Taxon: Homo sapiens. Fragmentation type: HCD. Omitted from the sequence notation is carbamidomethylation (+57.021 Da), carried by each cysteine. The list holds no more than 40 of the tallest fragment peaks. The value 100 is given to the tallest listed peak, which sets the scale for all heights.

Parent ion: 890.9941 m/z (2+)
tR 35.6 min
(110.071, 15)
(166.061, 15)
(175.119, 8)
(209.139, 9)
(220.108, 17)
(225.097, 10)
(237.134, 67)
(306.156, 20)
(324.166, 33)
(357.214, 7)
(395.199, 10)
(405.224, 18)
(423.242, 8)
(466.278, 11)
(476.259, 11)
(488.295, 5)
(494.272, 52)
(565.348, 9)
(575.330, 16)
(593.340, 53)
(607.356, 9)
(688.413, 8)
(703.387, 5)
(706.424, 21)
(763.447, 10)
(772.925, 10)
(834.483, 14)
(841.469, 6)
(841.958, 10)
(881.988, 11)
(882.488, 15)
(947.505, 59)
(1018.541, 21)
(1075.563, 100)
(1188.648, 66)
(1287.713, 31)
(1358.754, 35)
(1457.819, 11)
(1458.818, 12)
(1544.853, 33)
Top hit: VHSVAVIGAPFSQGQKR - high, 99%
Theoretical neutral mass: 1779.9744 Da | Explained intensity: 92% | Cleavages seen: 11 of 16 | Protein match: Arginase-2, mitochondrial (ARG2, P78540) | Species: Homo sapiens | Observed mass: 1779.974 Da | Residues whose order the peaks leave open: V1-H2, P10-F11, S12-Q13, G14-K16
Peak assignments:
110.07,H immonium
175.12,y1
209.14,a2
225.10,HS internal
237.13,b2
306.16,b3-H2O
324.17,b3
357.21,SVAV internal
405.22,b4-H2O
466.28,a5
476.26,b5-H2O
488.30,y4
494.27,b5
565.35,a6
575.33,b6-H2O
593.34,b6
688.41,b7-H2O
703.39,y6
706.42,b7
763.45,b8
772.93,y15++
834.48,b9
881.99,parent-H2O++
882.49,parent-NH3++
947.51,y8
1018.54,y9
1075.56,y10
1188.65,y11
1287.71,y12
1358.75,y13
1457.82,y14
1458.82,y14 13C
1544.85,y15